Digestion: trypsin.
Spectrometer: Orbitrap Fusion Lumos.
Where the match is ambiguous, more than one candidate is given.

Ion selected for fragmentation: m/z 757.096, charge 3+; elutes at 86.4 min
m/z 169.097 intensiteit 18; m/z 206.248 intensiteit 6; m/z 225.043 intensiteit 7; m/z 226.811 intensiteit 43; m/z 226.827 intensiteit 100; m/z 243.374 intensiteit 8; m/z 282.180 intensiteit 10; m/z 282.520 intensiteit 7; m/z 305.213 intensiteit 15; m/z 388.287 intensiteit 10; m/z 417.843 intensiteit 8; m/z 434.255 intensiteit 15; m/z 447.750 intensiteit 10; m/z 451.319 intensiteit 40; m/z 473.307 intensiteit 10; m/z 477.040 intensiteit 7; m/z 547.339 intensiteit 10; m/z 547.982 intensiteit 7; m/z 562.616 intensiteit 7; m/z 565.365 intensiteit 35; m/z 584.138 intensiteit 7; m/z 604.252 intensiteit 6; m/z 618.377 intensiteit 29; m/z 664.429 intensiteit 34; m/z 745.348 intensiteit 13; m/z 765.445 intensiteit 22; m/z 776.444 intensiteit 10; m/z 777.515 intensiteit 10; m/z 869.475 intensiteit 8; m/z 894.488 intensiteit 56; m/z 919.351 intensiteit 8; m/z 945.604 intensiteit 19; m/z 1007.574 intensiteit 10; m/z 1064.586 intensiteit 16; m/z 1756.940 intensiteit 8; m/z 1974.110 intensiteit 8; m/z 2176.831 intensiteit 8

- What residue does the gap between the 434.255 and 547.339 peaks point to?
  gap=113.084; residue=leucine or isoleucine (L/I); residue mass=113.084

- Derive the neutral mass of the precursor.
  2268.266 Da, i.e. (m/z − 1.00728) × 3.

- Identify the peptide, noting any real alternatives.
  * [TMTpro]-ELAFQ[Deamidated]IGMEPAIVNK[TMTpro] (confidence 99%)

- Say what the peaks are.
  894.488 -> b5, 451.319 -> y1, 565.365 -> y2, 664.429 -> y3, 618.377 -> b3, 765.445 -> b4, 945.604 -> y6, 169.097 -> internal PA, 1064.586 -> b7, 434.255 -> b1, 305.213 -> whole tag, 547.339 -> b2, 777.515 -> y4, 282.180 -> internal PAI, 473.307 -> y6^2, 1007.574 -> b6

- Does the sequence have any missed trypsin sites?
  The peptide contains none.

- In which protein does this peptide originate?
  Succinate--CoA ligase [ADP-forming] subunit beta (sucC, Q6MGW1), residues 162 to 176.

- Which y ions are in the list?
  y1, y2, y3, y4 and y6.